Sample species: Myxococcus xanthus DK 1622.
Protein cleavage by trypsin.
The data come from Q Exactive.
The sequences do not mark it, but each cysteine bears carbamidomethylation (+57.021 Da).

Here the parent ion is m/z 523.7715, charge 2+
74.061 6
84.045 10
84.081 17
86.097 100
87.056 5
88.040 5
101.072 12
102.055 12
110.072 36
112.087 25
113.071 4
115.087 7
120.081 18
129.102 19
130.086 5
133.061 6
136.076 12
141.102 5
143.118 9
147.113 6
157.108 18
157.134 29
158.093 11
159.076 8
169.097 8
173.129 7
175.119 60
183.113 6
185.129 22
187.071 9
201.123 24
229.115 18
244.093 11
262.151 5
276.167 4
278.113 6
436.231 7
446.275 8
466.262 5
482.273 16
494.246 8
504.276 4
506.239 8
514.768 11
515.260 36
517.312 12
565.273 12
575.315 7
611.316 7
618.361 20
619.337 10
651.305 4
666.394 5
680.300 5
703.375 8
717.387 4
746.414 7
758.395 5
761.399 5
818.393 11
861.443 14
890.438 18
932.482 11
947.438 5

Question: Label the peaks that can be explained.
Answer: 84.045 = imm E-H2O | 86.097 = imm L/I | 87.056 = imm N | 88.040 = imm D | 102.055 = imm E | 112.087 = imm R-NH3 | 120.081 = imm F | 157.108 = y1-H2O | 158.093 = y1-NH3 | 175.119 = y1 | 436.231 = y3 | 482.273 = b4 | 514.768 = parent-H2O²⁺ | 515.260 = parent-NH3²⁺ | 565.273 = y4 | 611.316 = b5 | 680.300 = y5 | 890.438 = y7

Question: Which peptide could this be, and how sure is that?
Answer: RPLDEFNR - almost certain
Another precursor seems to contribute: LADQTASALR, 2+, precursor 523.29. Ions: 185.129 = b2 | 446.275 = y4 | 517.312 = y5 | 618.361 = y6 | 746.414 = y7 | 861.443 = y8 | 932.482 = y9